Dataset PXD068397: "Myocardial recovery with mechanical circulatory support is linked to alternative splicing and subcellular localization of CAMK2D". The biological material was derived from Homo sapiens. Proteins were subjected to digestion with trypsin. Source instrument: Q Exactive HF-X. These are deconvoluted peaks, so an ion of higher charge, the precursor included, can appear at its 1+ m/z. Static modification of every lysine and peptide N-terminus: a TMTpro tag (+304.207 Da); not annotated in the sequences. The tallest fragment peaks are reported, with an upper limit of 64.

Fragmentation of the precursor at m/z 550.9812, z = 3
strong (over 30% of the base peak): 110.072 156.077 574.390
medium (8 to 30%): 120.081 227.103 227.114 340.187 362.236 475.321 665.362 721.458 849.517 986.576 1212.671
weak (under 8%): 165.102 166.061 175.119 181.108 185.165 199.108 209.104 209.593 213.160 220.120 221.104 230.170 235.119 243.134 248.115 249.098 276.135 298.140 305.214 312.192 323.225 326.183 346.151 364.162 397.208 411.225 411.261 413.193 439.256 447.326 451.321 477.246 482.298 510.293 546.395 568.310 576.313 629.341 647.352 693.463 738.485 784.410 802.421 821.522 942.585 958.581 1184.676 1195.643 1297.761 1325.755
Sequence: GIVFQHPEIVAH
Probability correct: 99%
Modifications: only the fixed ones; Formula: C71[13C]7H120N18[15N]2O19; Error: +0.2 ppm; Bonds covered: 11 of 11; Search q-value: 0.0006; Protein's organism: Homo sapiens; Neutral mass: 1649.922 Da
Labelled peaks: 110.072 -> imm H; 120.081 -> imm F; 156.077 -> y1; 185.165 -> int(IV-CO); 199.108 -> int(PE-CO); 209.104 -> y2-H2O; 213.160 -> int(IV); 227.103 -> int(PE); 227.114 -> y2; 235.119 -> int(HP); 243.134 -> int(EI); 276.135 -> int(FQ); 305.214 -> tag ion; 326.183 -> y3; 340.187 -> int(PEI); 346.151 -> int(HPE-H2O); 362.236 -> b1; 364.162 -> int(HPE); 413.193 -> int(FQH); 439.256 -> int(PEIV); 447.326 -> a2; 475.321 -> b2; 477.246 -> int(HPEI); 510.293 -> int(PEIVA); 546.395 -> a3; 568.310 -> y5; 574.390 -> b3; 647.352 -> y6-H2O; 665.362 -> y6; 693.463 -> a4; 721.458 -> b4; 784.410 -> y7-H2O; 802.421 -> y7; 821.522 -> a5; 849.517 -> b5; 958.581 -> a6; 986.576 -> b6; 1184.676 -> a8; 1195.643 -> b8-NH3; 1212.671 -> b8; 1297.761 -> a9; 1325.755 -> b9